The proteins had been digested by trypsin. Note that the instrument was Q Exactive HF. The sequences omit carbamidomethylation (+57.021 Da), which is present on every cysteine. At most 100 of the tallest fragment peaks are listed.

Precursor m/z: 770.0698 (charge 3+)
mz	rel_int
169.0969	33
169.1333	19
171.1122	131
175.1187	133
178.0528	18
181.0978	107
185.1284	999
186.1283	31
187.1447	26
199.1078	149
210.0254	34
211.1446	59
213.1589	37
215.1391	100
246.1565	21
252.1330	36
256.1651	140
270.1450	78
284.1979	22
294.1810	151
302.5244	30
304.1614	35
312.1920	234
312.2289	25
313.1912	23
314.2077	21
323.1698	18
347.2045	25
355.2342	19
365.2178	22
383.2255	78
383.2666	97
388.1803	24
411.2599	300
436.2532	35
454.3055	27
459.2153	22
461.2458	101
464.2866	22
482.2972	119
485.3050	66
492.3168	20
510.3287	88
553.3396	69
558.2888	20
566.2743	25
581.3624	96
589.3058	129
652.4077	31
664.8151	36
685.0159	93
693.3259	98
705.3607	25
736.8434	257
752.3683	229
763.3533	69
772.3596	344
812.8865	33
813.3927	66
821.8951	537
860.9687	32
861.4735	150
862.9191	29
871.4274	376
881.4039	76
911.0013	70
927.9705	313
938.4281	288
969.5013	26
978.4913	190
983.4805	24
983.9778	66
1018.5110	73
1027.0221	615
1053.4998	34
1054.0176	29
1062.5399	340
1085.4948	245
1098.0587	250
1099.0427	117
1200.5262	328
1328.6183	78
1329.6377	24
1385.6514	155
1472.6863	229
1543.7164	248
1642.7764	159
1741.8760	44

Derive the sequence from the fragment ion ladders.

With a charge of 3+, the precursor at m/z 770.0698 amounts to 2307.188 Da as a neutral molecule.

The y-ion series, read from the C-terminus, with a start of 19.018 (water plus a proton):
y1 175.1187: +156.1009 = R
y2 246.1565: +71.0378 = A
y3 347.2045: +101.0480 = T
y4 461.2458: +114.0413 = N
y5 589.3058: +128.0600 = Q
y6 752.3683: +163.0625 = Y
y7 881.4039: +129.0356 = E
y8 938.4281: +57.0242 = G
y9 1085.4948: +147.0667 = F
y10 1200.5262: +115.0314 = D
y11 1328.6183: +128.0921 = K
y12 1385.6514: +57.0331 = G
y13 1472.6863: +87.0349 = S
y14 1543.7164: +71.0301 = A
y15 1642.7764: +99.0600 = V
From the end of the y ladder to the whole peptide (MH+): 665.42 = unidentified residues

b series from the N-terminal end, starting value H+ (1.007):
b2 185.1284: +184.1211 = a gap that could be A + L/I
b3 256.1651: +71.0367 = A

Given the precursor mass, the b ion at 256.1651 and the y ion at 1642.7764 break bonds that are 410.26 apart: unidentified residues

Putting the steps together: [184.1211]A[410.26]VASGKDFGEYQNTAR. This is not a full sequence.

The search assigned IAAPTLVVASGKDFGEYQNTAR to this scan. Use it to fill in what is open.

184.1211 Da is IA, whose residues add up to 184.121.
410.26 Da is PTLV, whose residues add up to 410.253.
Calculated mass 2307.186 Da; observed 2307.188 Da.

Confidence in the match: 0.99
Assigned peaks: 185.13 -> b2, 1027.02 -> y19(2+), 821.90 -> y15(2+), 871.43 -> y16(2+), 772.36 -> y14(2+), 1062.54 -> y20(2+), 1200.53 -> y10, 927.97 -> y17(2+), 411.26 -> internal PTLV, 938.43 -> y8, 736.84 -> y13(2+), 1098.06 -> y21(2+), 1543.72 -> y14, 1085.49 -> y9, 312.19 -> internal PTL, 752.37 -> y6, 1472.69 -> y13, 978.49 -> y18(2+), 1642.78 -> y15, 1385.65 -> y12, 294.18 -> internal PTL-18, 199.11 -> internal PT, 256.17 -> b3, 175.12 -> y1, 171.11 -> internal VA, 589.31 -> y5, 181.10 -> internal PT-18, 461.25 -> y4, 215.14 -> internal TL, 693.33 -> y12(2+), 383.27 -> internal LVVA, 581.36 -> internal PTLVVA, 685.02 -> y19(3+), 510.33 -> internal PTLVV, 383.23 -> internal APTL, 1328.62 -> y11, 270.15 -> internal APT, 881.40 -> y7, 1018.51 -> y19-17(2+), 763.35 -> y14-18(2+), 213.16 -> internal LV, 664.82 -> y11(2+), 252.13 -> internal APT-18, 436.25 -> b5-18, 812.89 -> y15-18(2+), 169.10 -> internal AP, 1054.02 -> y20-17(2+), 862.92 -> y16-17(2+), 187.14 -> internal TL-28, 347.20 -> y3, 312.23 -> internal LVV, 388.18 -> internal SGKD, 314.21 -> internal TLV, 246.16 -> y2